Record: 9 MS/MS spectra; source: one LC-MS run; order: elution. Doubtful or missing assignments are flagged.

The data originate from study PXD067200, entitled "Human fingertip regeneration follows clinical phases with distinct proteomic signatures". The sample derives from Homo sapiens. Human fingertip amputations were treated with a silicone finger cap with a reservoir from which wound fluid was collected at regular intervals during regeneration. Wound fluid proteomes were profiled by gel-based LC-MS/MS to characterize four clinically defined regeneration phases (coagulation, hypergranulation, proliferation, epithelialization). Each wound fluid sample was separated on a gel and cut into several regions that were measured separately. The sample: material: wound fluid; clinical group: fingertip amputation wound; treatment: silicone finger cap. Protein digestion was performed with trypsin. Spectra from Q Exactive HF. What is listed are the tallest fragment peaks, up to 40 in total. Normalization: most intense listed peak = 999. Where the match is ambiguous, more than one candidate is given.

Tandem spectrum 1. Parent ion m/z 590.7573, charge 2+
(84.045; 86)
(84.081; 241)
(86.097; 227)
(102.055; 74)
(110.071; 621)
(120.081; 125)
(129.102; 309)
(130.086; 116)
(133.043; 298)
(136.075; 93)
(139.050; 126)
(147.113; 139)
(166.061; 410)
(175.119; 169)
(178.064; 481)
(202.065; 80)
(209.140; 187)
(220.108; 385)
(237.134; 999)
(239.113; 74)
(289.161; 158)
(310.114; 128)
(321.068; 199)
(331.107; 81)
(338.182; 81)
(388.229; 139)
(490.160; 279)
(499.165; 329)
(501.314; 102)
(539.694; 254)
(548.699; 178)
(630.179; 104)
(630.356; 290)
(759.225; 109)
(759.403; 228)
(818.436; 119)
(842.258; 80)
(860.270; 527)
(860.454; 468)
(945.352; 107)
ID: C(cam)C(cam)TKPE(me)SER - 20%; alternatively C(cam)C(cam)TKPESE(me)R - 20%
These differ only in where the modification sits.
Precursor neutral mass: 1179.500 Da
Peak labels for the first candidate: {"E-H2O immonium": 84.045, "K-NH3 immonium": 84.081, "E immonium": 102.055, "a1": 133.043, "y1": 175.119, "b2": 321.068, "y6": 759.403, "y7": 860.454}

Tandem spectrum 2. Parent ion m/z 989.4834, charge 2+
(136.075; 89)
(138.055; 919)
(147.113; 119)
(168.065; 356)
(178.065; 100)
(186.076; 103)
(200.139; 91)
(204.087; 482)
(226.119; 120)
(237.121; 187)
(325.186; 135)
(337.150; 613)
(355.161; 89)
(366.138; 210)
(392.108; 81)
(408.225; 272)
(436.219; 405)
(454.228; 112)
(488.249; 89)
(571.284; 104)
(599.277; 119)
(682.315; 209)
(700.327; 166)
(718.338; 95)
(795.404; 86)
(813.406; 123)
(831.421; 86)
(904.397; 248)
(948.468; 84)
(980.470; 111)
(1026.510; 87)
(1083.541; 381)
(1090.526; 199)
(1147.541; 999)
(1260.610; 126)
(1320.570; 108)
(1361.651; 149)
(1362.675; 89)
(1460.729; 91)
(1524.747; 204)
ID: EPQVYTLPPSRE(cam)EM(ox)TK - 20%; alternatively EPQVYTLPPSREE(cam)M(ox)TK - 20%
These differ only in where the modification sits.
Precursor neutral mass: 1976.952 Da
Peak labels for the first candidate: {"Y immonium": 136.075, "y1": 147.113, "internal PQ": 226.119, "internal PQV": 325.186, "b3-H2O": 337.150, "b3": 355.161, "b4-H2O": 436.219, "b4": 454.228, "internal PQVY": 488.249, "b5-H2O": 599.277, "b6-H2O": 700.327, "b6": 718.338, "b7-H2O": 813.406, "b7": 831.421, "p-H2O(2+)": 980.470, "y9-CH4SO": 1083.541, "y9": 1147.541, "y10": 1260.610, "y11": 1361.651, "y12-CH4SO": 1460.729, "y12": 1524.747}

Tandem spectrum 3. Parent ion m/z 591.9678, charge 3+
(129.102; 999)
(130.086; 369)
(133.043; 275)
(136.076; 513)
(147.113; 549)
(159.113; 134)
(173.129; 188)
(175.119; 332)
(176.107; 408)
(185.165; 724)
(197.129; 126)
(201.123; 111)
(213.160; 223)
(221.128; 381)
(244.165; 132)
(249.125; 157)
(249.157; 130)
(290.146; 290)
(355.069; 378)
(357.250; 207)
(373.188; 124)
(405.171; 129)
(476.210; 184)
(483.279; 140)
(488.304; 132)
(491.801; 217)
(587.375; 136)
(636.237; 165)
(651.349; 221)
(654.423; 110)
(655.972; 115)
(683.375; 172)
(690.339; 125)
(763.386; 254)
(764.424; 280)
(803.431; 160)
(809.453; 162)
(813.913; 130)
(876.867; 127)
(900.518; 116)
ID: FTC(cam)TVTH(cam)TDLPSPLK - 25%; alternatively FTC(cam)TVTHTD(cam)LPSPLK - 10%
These differ only in where the modification sits.
Precursor neutral mass: 1772.882 Da
Peak labels for the first candidate: {"y1-H2O": 129.102, "y1-NH3": 130.086, "C(cam) immonium": 133.043, "y1": 147.113, "a2": 221.128, "b2": 249.125, "y3": 357.250, "y6": 654.423, "y12(2+)": 683.375, "y13(2+)": 763.386, "y14(2+)": 813.913}

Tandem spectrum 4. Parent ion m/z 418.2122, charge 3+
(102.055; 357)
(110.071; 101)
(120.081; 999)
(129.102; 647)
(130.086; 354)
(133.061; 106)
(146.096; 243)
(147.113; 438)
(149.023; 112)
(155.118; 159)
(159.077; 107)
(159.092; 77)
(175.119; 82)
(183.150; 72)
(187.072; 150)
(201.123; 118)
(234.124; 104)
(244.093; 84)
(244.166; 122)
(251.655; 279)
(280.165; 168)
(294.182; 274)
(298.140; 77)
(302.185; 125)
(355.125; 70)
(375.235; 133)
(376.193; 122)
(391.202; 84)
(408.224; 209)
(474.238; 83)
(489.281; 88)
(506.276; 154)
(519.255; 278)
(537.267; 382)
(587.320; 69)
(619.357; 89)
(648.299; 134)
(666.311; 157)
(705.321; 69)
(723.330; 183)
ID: (+26)-FKDLGEENFK - 85%
Mods: an acetaldehyde adduct on the N-terminus
Cleavages seen: 7 of 9
Organism: Homo sapiens
Precursor neutral mass: 1251.615 Da
Order not fixed by the main ion series: F1-K2, D3-L4
Peak labels: {"E immonium": 102.055, "F immonium": 120.081, "y1-H2O": 129.102, "y1-NH3": 130.086, "a1": 146.096, "y1": 147.113, "internal GE-CO": 159.077, "internal GE": 187.072, "internal EN": 244.093, "y2": 294.182, "b2": 302.185, "y3-NH3": 391.202, "y3": 408.224, "y4-H2O": 519.255, "y4": 537.267, "b5": 587.320, "y5-H2O": 648.299, "y5": 666.311, "y6-H2O": 705.321, "y6": 723.330}

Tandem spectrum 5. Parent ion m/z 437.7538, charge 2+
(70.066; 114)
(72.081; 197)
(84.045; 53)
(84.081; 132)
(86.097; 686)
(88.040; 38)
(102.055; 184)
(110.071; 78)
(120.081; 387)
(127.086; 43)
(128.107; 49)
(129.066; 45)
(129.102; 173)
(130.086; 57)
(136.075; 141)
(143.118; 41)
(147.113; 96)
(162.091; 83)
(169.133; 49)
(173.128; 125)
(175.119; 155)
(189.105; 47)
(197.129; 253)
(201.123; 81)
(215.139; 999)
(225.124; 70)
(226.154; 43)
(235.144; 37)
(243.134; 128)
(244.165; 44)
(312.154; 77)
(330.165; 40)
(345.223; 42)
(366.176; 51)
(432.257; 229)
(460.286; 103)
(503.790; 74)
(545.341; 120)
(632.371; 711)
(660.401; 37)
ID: (ac)-SISISVAR - 80%
Precursor neutral mass: 873.493 Da
Peak labels: {"V immonium": 72.081, "L/I immonium": 86.097, "a1": 102.055, "internal IS-CO": 173.128, "y1": 175.119, "internal IS": 201.123, "a2": 215.139, "b2-H2O": 225.124, "b2": 243.134, "b3-H2O": 312.154, "b3": 330.165, "y3": 345.223, "y4": 432.257, "y5": 545.341, "y6": 632.371}

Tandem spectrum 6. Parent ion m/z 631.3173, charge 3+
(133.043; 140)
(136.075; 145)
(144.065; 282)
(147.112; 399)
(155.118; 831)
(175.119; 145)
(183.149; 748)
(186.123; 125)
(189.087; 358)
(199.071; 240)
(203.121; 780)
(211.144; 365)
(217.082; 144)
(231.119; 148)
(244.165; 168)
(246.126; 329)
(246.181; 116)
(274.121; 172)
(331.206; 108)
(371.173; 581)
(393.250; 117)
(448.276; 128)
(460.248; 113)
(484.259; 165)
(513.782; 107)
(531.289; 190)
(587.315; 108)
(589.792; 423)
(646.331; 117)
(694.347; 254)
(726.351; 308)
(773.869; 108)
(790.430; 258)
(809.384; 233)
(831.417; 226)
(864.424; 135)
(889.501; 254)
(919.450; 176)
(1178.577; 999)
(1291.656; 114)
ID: VMPIC(cam)LPSK(cam)DYAEVGR - 70%
Precursor neutral mass: 1890.930 Da
Peak labels: {"C(cam) immonium": 133.043, "Y immonium": 136.075, "y1": 175.119, "a2": 203.121, "b2": 231.119, "y3": 331.206, "internal PIC(cam)": 371.173, "y4": 460.248, "internal PIC(cam)L": 484.259, "y5": 531.289, "y10(2+)": 589.792, "y11(2+)": 646.331, "y6": 694.347, "y12(2+)": 726.351, "y7": 809.384, "y14(2+)": 831.417, "y10": 1178.577, "y11": 1291.656}

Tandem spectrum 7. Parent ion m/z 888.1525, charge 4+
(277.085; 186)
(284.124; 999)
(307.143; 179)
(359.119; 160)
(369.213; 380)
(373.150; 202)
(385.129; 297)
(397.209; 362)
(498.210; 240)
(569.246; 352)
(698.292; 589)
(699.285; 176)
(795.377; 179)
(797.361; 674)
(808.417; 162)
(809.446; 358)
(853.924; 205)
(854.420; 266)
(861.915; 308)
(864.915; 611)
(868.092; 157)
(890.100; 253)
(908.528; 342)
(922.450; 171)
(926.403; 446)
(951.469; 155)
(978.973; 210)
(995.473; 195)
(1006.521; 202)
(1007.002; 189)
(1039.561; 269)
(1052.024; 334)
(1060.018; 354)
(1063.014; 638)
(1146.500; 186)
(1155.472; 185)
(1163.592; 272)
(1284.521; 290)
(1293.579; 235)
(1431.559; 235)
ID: SHC(cam)IAEVENDEM(ox)PADLPSLAADFVESK(cam)DVC(cam)K - 20%; alternatively SHC(cam)IAEVENDEM(ox)PADLPSLAADFVE(cam)SKDVC(cam)K - 5%; alternatively SHC(cam)IAEVENDEM(ox)PADLPSLAADFVESKD(cam)VC(cam)K - 5%; alternatively SHC(cam)IAEVENDEM(ox)PADLPSLAAD(cam)FVESKDVC(cam)K - 5%
These differ only in where the modification sits.
Precursor neutral mass: 3548.581 Da
Peak labels for the first candidate: {"internal PAD": 284.124, "y2": 307.143, "internal END": 359.119, "internal PSLA": 369.213, "b3": 385.129, "internal PADL": 397.209, "b4": 498.210, "b5": 569.246, "b6": 698.292, "b7": 797.361, "y15(2+)": 861.915, "b8": 926.403, "y19(2+)": 1060.018, "b10": 1155.472, "b11": 1284.521, "b12": 1431.559}

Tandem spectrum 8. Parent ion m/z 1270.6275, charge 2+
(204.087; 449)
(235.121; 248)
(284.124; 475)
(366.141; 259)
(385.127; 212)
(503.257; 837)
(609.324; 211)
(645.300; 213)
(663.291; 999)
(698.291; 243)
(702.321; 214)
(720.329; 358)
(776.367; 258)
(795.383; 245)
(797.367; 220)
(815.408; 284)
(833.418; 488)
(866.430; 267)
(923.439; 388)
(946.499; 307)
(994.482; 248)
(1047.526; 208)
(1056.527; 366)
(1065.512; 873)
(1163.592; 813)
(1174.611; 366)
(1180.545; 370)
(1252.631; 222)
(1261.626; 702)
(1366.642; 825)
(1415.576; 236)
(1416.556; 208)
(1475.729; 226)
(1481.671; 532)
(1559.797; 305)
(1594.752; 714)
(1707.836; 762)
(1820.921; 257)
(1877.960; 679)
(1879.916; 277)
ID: (ac)-EVGTPHGIILDSVDAAFIC(cam)PGSSR - 65%
Precursor neutral mass: 2539.240 Da
Peak labels: {"y5": 503.257, "b6-H2O": 645.300, "y6": 663.291, "b7-H2O": 702.321, "b7": 720.329, "y7": 776.367, "b8-H2O": 815.408, "b8": 833.418, "y8": 923.439, "b9": 946.499, "y9": 994.482, "y20-H2O(2+)": 1047.526, "y20(2+)": 1056.527, "y10": 1065.512, "b11": 1174.611, "y11": 1180.545, "b12": 1261.626, "y13": 1366.642, "b14": 1475.729, "y14": 1481.671, "y15": 1594.752, "y16": 1707.836, "y17": 1820.921, "b18": 1877.960}

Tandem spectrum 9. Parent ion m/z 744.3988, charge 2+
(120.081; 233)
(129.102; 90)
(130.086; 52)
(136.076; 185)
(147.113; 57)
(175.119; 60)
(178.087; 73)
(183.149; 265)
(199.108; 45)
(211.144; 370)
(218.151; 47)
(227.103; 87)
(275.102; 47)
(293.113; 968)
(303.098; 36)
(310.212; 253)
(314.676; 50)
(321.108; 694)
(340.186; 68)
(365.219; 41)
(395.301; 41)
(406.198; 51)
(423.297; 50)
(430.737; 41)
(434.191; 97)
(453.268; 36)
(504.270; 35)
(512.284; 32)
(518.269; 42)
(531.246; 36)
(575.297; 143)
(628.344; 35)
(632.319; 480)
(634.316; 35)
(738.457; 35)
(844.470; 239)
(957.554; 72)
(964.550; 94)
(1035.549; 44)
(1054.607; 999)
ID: (ac)-DYLPLVLGPTAMR - 80%
Precursor neutral mass: 1486.783 Da
Peak labels: {"Y immonium": 136.076, "y1": 175.119, "internal LP-CO": 183.149, "internal PT": 199.108, "internal LP": 211.144, "a2": 293.113, "b2-H2O": 303.098, "internal PLV": 310.212, "b2": 321.108, "a3": 406.198, "internal LPLV": 423.297, "b3": 434.191, "b4": 531.246, "y5": 575.297, "y6": 632.319, "y8": 844.470, "y9": 957.554, "y10": 1054.607}